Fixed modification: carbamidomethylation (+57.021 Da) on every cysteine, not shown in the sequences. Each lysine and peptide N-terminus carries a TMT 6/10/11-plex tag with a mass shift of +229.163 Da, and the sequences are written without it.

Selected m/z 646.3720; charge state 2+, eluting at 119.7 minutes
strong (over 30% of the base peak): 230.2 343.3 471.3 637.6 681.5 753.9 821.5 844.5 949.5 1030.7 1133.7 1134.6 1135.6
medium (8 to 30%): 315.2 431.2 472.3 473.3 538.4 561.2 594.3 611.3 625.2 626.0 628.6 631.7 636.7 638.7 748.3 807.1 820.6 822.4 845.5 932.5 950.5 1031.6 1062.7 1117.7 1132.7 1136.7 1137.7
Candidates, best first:
1) LQPIYWSR - 0.99
Modifications: only the fixed ones | Precursor mass error: +0.5 ppm | Bonds covered: 6 of 7 | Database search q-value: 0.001 | Protein: Transcription factor ETV6 (ETV6, P41212) | Residues: 56-63
Annotation: 315.2 (a1), 343.3 (b1), 431.2 (y3-NH3), 471.3 (b2), 472.3 (b2 13C), 594.3 (y4-NH3), 611.3 (y4), 637.6 (prec-H2O++), 681.5 (b4), 821.5 (y6), 822.4 (y6 13C), 844.5 (b5), 845.5 (b5 13C), 932.5 (y7-NH3), 949.5 (y7), 950.5 (y7 13C), 1030.7 (b6), 1031.6 (b6 13C), 1117.7 (b7)

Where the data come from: The biological source of the sample is Homo sapiens. Proteins were digested with trypsin. Spectra were recorded on Orbitrap Fusion using CID fragmentation. Fragment masses are of low resolution, good to about 0.5 m/z.